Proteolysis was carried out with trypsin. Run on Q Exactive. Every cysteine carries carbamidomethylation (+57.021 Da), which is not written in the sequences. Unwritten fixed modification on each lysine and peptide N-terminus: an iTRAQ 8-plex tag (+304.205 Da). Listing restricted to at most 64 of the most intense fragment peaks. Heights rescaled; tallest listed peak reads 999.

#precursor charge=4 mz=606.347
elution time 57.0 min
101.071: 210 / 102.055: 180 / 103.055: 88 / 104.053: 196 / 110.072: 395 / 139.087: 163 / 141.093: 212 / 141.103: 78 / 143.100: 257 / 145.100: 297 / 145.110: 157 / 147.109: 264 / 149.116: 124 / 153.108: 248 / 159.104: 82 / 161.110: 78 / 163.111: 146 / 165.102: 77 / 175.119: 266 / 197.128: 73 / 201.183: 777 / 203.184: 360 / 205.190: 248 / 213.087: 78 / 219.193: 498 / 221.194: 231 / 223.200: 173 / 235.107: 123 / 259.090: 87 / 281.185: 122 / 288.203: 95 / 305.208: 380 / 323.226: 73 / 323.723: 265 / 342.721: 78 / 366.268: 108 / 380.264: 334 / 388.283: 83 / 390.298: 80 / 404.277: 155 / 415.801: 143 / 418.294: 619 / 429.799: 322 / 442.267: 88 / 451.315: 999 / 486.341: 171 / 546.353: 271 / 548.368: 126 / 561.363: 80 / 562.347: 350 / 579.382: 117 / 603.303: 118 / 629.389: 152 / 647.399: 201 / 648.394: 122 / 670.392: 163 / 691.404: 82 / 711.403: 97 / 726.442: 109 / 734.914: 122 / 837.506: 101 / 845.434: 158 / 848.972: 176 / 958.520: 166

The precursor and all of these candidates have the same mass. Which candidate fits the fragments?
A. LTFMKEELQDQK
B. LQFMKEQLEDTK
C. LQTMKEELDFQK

Answer: C

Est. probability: 0.99
Labelled peaks: 101.071 (imm Q), 102.055 (imm E), 104.053 (imm M), 305.208 (tag ion), 390.298 (a1), 418.294 (b1), 451.315 (y1), 546.353 (b2), 561.363 (y2-H2O), 562.347 (y2-NH3), 629.389 (b3-H2O), 647.399 (b3), 670.392 (b6++), 726.442 (y3), 734.914 (b7++), 848.972 (b9++)